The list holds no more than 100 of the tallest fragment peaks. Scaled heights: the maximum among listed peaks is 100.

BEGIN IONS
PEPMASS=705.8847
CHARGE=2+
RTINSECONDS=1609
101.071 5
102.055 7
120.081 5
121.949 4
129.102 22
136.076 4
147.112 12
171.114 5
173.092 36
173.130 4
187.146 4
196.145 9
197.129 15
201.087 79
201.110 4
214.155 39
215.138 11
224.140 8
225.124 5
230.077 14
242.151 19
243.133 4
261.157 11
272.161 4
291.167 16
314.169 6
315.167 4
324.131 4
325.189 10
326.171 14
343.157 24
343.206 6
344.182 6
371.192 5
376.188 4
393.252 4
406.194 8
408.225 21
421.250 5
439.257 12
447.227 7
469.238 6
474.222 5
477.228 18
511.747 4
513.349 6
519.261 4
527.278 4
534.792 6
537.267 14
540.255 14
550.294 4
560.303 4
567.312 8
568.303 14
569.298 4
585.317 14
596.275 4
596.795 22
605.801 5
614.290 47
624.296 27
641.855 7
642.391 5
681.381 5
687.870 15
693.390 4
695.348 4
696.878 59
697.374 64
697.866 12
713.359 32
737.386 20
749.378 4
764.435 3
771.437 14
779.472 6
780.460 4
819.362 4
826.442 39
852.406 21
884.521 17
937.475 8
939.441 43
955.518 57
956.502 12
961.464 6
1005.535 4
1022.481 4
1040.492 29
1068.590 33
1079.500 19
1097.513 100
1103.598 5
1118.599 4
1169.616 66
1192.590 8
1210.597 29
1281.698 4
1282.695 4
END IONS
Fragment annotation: 147.112 is y1 | 291.167 is y3 | 406.194 is y4 | 477.228 is y5 | 614.290 is y6 | 713.359 is y7 | 826.442 is y8 | 534.792 is y10²⁺ | 1169.616 is y11 | 1282.695 is y12 | 641.855 is y12²⁺ | 242.151 is b2 | 129.102 is y1-H2O | 596.275 is y6-H2O | 695.348 is y7-H2O | 937.475 is y9-H2O | 469.238 is y9-H2O²⁺ | 224.140 is b2-H2O | 225.124 is b2-NH3 | 325.189 is b3-H2O | 326.171 is b3-NH3 | 439.257 is b4-NH3 | 567.312 is b5-H2O | 568.303 is b5-NH3 | 681.381 is b6-NH3 | 779.472 is b7-H2O | 101.071 is a1 | 214.155 is a2 | 696.878 is p-H2O²⁺ | 697.374 is p-NH3²⁺ | 324.131 is int(HAD) | 344.182 is int(TLE) | 102.055 is imm(E)
Sequences that fit:
#1 QLTLELVHADGSK	firm, 99%
PTMs: none | Theoretical neutral mass: 1409.7514 Da | Share of listed intensity explained: 39% | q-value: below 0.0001 | Measured neutral mass: 1409.755 Da | Order taken from the database: L4-E5, G11-S12

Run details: Organisms in this study: Cellulophaga lytica and Pseudosulfitobacter pseudonitzschiae. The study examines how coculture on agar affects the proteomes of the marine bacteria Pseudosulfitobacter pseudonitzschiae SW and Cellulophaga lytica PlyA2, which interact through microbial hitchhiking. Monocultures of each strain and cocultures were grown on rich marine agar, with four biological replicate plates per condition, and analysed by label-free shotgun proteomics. Sample details: material: cells from agar colonies; medium: RMAR agar (1.2% agar). Cleaved with trypsin. Acquisition: HCD on Orbitrap Exploris 480.